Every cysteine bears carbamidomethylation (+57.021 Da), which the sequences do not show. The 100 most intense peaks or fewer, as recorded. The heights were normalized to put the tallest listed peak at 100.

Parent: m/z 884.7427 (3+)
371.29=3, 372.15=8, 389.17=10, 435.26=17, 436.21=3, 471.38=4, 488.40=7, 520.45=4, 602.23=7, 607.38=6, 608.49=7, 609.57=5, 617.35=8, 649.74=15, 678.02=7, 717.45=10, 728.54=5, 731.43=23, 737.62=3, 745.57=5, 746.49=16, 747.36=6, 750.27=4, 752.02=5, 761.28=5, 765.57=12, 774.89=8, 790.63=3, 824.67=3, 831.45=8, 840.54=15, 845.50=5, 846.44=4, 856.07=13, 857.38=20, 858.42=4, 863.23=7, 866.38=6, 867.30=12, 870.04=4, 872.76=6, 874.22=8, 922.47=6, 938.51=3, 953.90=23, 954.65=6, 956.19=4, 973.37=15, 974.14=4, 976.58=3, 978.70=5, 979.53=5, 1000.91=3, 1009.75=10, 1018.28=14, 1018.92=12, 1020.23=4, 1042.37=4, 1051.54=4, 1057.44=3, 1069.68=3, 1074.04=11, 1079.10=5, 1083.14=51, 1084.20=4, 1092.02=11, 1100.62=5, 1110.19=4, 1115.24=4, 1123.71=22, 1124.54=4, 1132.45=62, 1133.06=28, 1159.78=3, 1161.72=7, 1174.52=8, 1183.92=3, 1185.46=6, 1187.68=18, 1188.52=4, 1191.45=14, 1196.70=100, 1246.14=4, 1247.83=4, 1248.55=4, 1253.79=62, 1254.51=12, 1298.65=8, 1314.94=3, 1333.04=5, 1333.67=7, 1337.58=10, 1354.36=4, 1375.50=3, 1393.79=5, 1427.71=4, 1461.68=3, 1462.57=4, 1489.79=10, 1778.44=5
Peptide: YSSDPSKYEQLYSMVQEEVQNK
Confidence in the match: 0.99
Modifications: none
Monoisotopic mass: 2651.2061 Da
Error: +0.1 ppm
From protein: Os02g0622400 protein (Os02g0622400, A0A0P0VLS3)
Position in protein: 64-85
Taxon: Oryza sativa
Precursor neutral mass: 2651.206 Da
Order not fixed by the main ion series: Y1-D4, P5-E9, V15-Q16
Matched peaks: 371.29 = y3-H2O, 372.15 = y3-NH3, 389.17 = y3, 435.26 = b4-H2O, 436.21 = b4-H2O isotope, 488.40 = y4, 617.35 = y5, 649.74 = b11++, 678.02 = y11++, 731.43 = b12++, 746.49 = y6, 774.89 = b13++, 831.45 = b14-H2O++, 840.54 = b14++, 857.38 = y7-NH3, 858.42 = y7-NH3 isotope, 953.90 = b16++, 973.37 = y8, 1009.75 = b17-H2O++, 1018.28 = b17++, 1057.44 = b9, 1074.04 = b18-H2O++, 1083.14 = b18++, 1092.02 = y18-NH3++ or y18-H2O++, 1100.62 = y18++, 1123.71 = b19-H2O++, 1132.45 = b19++, 1174.52 = y10-NH3, 1185.46 = b10, 1187.68 = b20-H2O++, 1191.45 = y10, 1196.70 = b20++, 1253.79 = b21++, 1298.65 = b11, 1337.58 = y11-NH3, 1461.68 = b12, 1462.57 = b12 isotope

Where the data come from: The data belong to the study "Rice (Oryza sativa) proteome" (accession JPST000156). Taxon: Oryza sativa. Tryptic digests of cultured rice cell proteins, optionally fractionated by SCX or IEF; nanoLC-MS/MS on an LTQ Orbitrap hybrid ion trap-orbitrap. Sample conditions: material: undifferentiated cultured cells; extract: tryptic digest. Enzyme: trypsin. What were the spectra measured on? LTQ Orbitrap. MS2 resolution: low (0.5 m/z tolerance).